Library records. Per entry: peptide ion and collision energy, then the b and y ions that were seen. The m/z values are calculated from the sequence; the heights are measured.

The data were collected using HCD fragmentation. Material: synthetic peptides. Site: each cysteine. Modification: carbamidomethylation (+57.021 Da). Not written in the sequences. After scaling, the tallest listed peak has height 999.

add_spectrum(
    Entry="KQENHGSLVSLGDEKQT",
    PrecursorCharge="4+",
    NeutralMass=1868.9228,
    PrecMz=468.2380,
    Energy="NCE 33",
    productMz=[120.066, 248.124, 257.161, 261.124, 310.648, 319.156, 339.159, 347.667, 360.853, 376.219, 386.203, 391.183, 395.701, 439.217, 447.725, 457.569, 488.751, 497.259, 505.262, 540.775, 581.283, 588.809, 597.317, 620.289, 625.828, 637.305, 677.310, 683.341, 694.327, 781.359, 790.394, 807.392, 877.426, 894.443, 993.511, 1080.543],
    h=[332, 114, 51, 15, 38, 38, 54, 121, 61, 156, 114, 723, 35, 267, 999, 17, 71, 523, 157, 632, 95, 19, 26, 111, 14, 46, 298, 18, 17, 61, 19, 13, 34, 59, 22, 8],
    ion=["y1", "y2", "b2", "b7+++", "y5++", "b5++", "y6++", "b6++", "b10+++", "y3", "b3", "b7++", "y7++", "y8++", "b8++", "y13+++", "y9++", "b9++", "y4", "b10++", "y16+++", "y11++", "b11++", "y5", "b12++", "b5", "y6", "b13++", "b6", "b7", "y7", "y15++", "y8", "b8", "b9", "b10"]
)

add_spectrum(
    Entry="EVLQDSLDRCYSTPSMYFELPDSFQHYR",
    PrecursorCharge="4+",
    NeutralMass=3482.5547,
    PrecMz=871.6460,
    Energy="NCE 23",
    productMz=[175.119, 229.118, 238.124, 338.182, 342.202, 419.204, 470.261, 475.241, 525.244, 528.770, 581.786, 585.288, 603.300, 608.785, 639.626, 646.307, 672.320, 673.309, 690.317, 719.841, 733.833, 750.368, 784.357, 801.373, 837.400, 876.399, 900.393, 910.409, 952.427, 958.935, 967.099, 1005.441, 1009.459, 1023.451, 1048.127, 1049.467, 1049.480, 1052.975, 1085.822, 1134.507, 1162.564, 1291.607, 1379.626, 1438.675, 1466.658, 1567.706],
    h=[46, 561, 15, 72, 127, 61, 43, 47, 390, 51, 139, 33, 40, 50, 674, 63, 30, 118, 47, 155, 62, 35, 37, 201, 93, 24, 104, 112, 39, 999, 125, 298, 170, 32, 169, 867, 867, 232, 214, 33, 95, 71, 33, 57, 29, 84],
    ion=["y1", "b2", "y3++", "y2", "b3", "y6++", "b4", "y3", "y8++", "b9++", "y9++", "b5", "y4", "b10++", "y15+++", "y10++", "b6", "y16+++", "b11++", "y11++", "b12++", "y5", "b13++", "y12++", "y6", "b15++", "y21+++", "y14++", "y7", "y15++", "y23+++", "y24+++", "y16++", "b17++", "y25+++", "b26+++", "y8", "y17++", "y26+++", "y18++", "y9", "y10", "b11", "y11", "b12", "b13"]
)

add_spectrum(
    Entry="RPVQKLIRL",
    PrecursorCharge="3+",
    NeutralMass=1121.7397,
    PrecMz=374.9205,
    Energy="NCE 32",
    productMz=[132.102, 254.161, 257.689, 288.203, 305.195, 321.737, 353.230, 361.737, 401.287, 481.288, 483.827, 514.371, 609.383, 642.466, 770.525, 966.646],
    h=[69, 330, 9, 373, 12, 9, 862, 71, 999, 372, 18, 900, 182, 350, 56, 12],
    ion=["y1", "b2", "y4++", "y2", "b5++", "y5++", "b3", "b6++", "y3", "b4", "y8++", "y4", "b5", "y5", "y6", "y8"]
)

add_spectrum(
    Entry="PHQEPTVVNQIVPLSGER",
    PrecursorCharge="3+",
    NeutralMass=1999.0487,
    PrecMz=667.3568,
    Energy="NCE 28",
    productMz=[175.119, 235.119, 329.680, 345.664, 361.183, 363.178, 379.214, 395.198, 444.732, 448.215, 492.220, 501.754, 561.299, 565.783, 589.273, 622.325, 658.352, 671.859, 690.321, 757.420, 789.389, 870.504, 888.457, 998.563, 1002.500, 1112.606, 1130.559, 1211.674, 1243.643, 1342.711],
    h=[17, 39, 204, 9, 14, 18, 66, 47, 54, 42, 85, 107, 32, 539, 9, 186, 999, 47, 53, 516, 198, 201, 157, 50, 52, 44, 91, 7, 34, 32],
    ion=["y1", "b2", "y6++", "b6++", "y3", "b3", "y7++", "b7++", "b8++", "y4", "b4", "b9++", "y5", "b10++", "b5", "b11++", "y6", "b12++", "b6", "y7", "b7", "y8", "b8", "y9", "b9", "y10", "b10", "y11", "b11", "b12"]
)

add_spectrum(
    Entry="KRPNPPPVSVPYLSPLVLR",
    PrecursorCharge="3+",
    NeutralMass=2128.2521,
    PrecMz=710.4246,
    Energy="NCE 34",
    productMz=[175.119, 285.203, 288.203, 297.180, 299.208, 345.706, 387.271, 394.232, 443.767, 487.283, 496.299, 529.324, 536.817, 593.352, 597.408, 684.440, 690.405, 797.524, 886.526, 960.588, 973.558, 1057.641, 1072.626, 1243.741],
    h=[300, 72, 70, 184, 40, 410, 30, 158, 101, 148, 197, 145, 105, 174, 475, 678, 40, 603, 59, 344, 101, 999, 256, 32],
    ion=["y1", "b2", "y2", "b5++", "y5++", "b6++", "y3", "b7++", "b8++", "b9++", "b4", "y9++", "b10++", "b5", "y5", "y6", "b6", "y7", "b8", "y8", "b9", "y9", "b10", "y11"]
)

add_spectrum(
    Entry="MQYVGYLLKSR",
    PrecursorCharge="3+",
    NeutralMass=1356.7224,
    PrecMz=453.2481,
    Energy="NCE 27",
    productMz=[175.119, 195.627, 252.169, 260.106, 262.151, 308.711, 390.242, 390.246, 418.753, 423.170, 468.287, 503.330, 549.819, 579.260, 613.848, 616.414, 742.323, 779.477, 836.499, 935.567, 1098.631],
    h=[51, 9, 33, 307, 72, 45, 259, 259, 409, 40, 379, 328, 999, 8, 220, 197, 12, 55, 552, 100, 7],
    ion=["y1", "y3++", "y4++", "b2", "y2", "y5++", "y6++", "y3", "y7++", "b3", "y8++", "y4", "y9++", "b5", "y10++", "y5", "b6", "y6", "y7", "y8", "y9"]
)

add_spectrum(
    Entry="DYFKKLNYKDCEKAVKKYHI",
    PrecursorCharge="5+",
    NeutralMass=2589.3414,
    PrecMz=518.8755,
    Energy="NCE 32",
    productMz=[132.102, 269.161, 279.098, 280.663, 344.711, 394.245, 398.224, 425.901, 426.166, 429.763, 432.224, 439.228, 455.245, 464.243, 493.811, 506.941, 536.777, 558.332, 560.319, 578.284, 599.310, 600.824, 601.963, 637.005, 638.348, 658.338, 677.684, 679.703, 682.356, 688.414, 695.861, 722.401, 759.909, 787.482, 795.440, 802.874, 841.440, 858.520, 898.462, 951.975, 955.004],
    h=[999, 990, 915, 263, 190, 131, 60, 184, 88, 225, 593, 56, 39, 93, 267, 179, 36, 166, 618, 113, 367, 131, 153, 366, 286, 88, 61, 825, 135, 316, 421, 329, 188, 119, 78, 64, 65, 116, 119, 47, 60],
    ion=["y1", "y2", "b2", "y4++", "y5++", "y6++", "b6++", "y10+++", "b3", "y7++", "y3", "b10+++", "b7++", "y11+++", "y8++", "y12+++", "b8++", "y9++", "y4", "b13+++", "y14+++", "b9++", "b14+++", "y15+++", "y10++", "b10++", "b16+++", "y16+++", "b5", "y5", "y11++", "y17+++", "y12++", "y6", "b6", "b12++", "y13++", "y7", "y14++", "b15++", "y15++"]
)

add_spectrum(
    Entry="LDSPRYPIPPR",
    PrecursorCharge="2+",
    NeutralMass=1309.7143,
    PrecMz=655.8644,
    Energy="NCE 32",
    productMz=[175.119, 229.118, 272.172, 316.150, 366.687, 369.224, 415.214, 449.767, 471.756, 498.293, 520.282, 541.809, 569.304, 579.361, 599.322, 732.367, 742.425, 829.420, 942.504, 1136.610],
    h=[99, 37, 21, 8, 9, 112, 11, 10, 9, 66, 10, 999, 26, 110, 17, 18, 67, 13, 145, 19],
    ion=["y1", "b2", "y2", "b3", "b6++", "y3", "b7++", "y7++", "b8++", "y8++", "b9++", "y9++", "b5", "y5", "y10++", "b6", "y6", "b7", "b8", "b10"]
)

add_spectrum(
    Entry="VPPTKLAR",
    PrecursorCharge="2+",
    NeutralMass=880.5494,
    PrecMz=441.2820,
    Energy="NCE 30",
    productMz=[175.119, 197.128, 294.695, 343.221, 359.240, 391.748, 487.335, 588.383, 685.436, 782.488],
    h=[40, 144, 6, 201, 23, 999, 19, 46, 760, 44],
    ion=["y1", "b2", "y5++", "y6++", "y3", "y7++", "y4", "y5", "y6", "y7"]
)

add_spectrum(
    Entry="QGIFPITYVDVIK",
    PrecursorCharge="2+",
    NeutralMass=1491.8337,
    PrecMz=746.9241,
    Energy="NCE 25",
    productMz=[147.113, 186.087, 260.197, 299.171, 359.265, 419.239, 446.240, 474.292, 475.781, 524.308, 543.293, 573.361, 597.842, 654.384, 656.377, 682.895, 736.424, 757.424, 837.472, 920.488, 950.556, 1019.556, 1047.609, 1134.583, 1194.677, 1233.651, 1307.761, 1346.735, 1364.782],
    h=[33, 135, 31, 657, 29, 11, 204, 33, 2, 388, 9, 28, 202, 7, 12, 2, 77, 9, 190, 5, 60, 6, 999, 9, 435, 8, 44, 5, 23],
    ion=["y1", "b2", "y2", "b3", "y3", "y7++", "b4", "y4", "y8++", "y9++", "b5", "y5", "y10++", "y11++", "b6", "y12++", "y6", "b7", "y7", "b8", "y8", "b9", "y9", "b10", "y10", "b11", "y11", "b12", "y12"]
)

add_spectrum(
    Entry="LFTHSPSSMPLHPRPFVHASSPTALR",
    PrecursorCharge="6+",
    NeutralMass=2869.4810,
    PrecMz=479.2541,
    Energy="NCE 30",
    productMz=[175.119, 180.124, 250.137, 261.160, 279.174, 288.203, 293.653, 359.240, 460.288, 480.269, 499.266, 512.620, 557.341, 586.298, 628.352, 641.849, 644.373, 644.670, 730.053, 731.405, 768.426, 802.442, 836.955, 857.415, 893.497, 942.024, 988.456],
    h=[430, 15, 25, 121, 462, 341, 63, 999, 903, 267, 93, 60, 705, 189, 535, 34, 185, 32, 34, 275, 329, 153, 154, 172, 41, 64, 34],
    ion=["y1", "y3++", "b4++", "b2", "y5++", "y2", "b5++", "y3", "y4", "y13+++", "b4", "y14+++", "y5", "b5", "y17+++", "y12++", "y6", "b17+++", "y20+++", "y7", "y14++", "y8", "y15++", "b8", "y16++", "y17++", "b9"]
)

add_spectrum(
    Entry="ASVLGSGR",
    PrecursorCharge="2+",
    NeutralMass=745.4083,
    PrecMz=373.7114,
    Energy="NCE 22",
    productMz=[159.076, 175.119, 258.145, 294.677, 319.172, 371.229, 376.194, 489.278, 588.346, 675.378],
    h=[109, 39, 232, 172, 21, 41, 999, 970, 277, 29],
    ion=["b2", "y1", "b3", "y6++", "y3", "b4", "y4", "y5", "y6", "y7"]
)

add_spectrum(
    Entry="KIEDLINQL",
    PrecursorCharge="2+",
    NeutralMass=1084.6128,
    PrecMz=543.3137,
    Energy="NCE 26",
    productMz=[132.102, 242.186, 260.160, 300.174, 356.716, 371.229, 374.203, 413.737, 477.766, 486.256, 487.287, 599.340, 712.424, 715.398, 826.467, 954.525],
    h=[141, 37, 167, 5, 96, 120, 232, 171, 207, 96, 36, 677, 999, 9, 324, 237],
    ion=["y1", "b2", "y2", "b5++", "b6++", "b3", "y3", "b7++", "b8++", "b4", "y4", "b5", "b6", "y6", "b7", "b8"]
)

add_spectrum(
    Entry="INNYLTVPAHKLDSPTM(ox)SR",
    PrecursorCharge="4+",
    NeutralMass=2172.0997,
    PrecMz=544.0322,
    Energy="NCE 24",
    productMz=[175.119, 228.134, 262.151, 304.147, 342.177, 347.663, 409.186, 452.563, 485.586, 493.937, 505.241, 510.234, 519.268, 525.766, 556.963, 562.298, 594.296, 607.287, 611.317, 618.325, 626.346, 629.814, 637.993, 649.332, 678.340, 682.888, 687.346, 694.319, 719.372, 727.875, 740.401, 778.398, 783.917, 809.346, 818.441, 834.941, 916.472, 922.430, 1050.525, 1258.621],
    h=[3, 97, 4, 28, 34, 11, 10, 500, 32, 6, 57, 12, 14, 8, 74, 4, 57, 33, 46, 27, 5, 42, 11, 127, 999, 2, 155, 40, 69, 64, 7, 151, 6, 21, 9, 96, 30, 19, 6, 3],
    ion=["y1", "b2", "y2", "y5++", "b3", "y6++", "y3", "y12+++", "y13+++", "b13+++", "b4", "y4", "y14+++", "y9++", "y15+++", "b10++", "y10++", "y5", "y16+++", "b5", "b11++", "y11++", "b17+++", "y17+++", "y12++", "b12++", "y18+++", "y6", "b6", "y13++", "b13++", "y14++", "b14++", "y7", "b7", "y15++", "y16++", "y8", "y9", "y11"]
)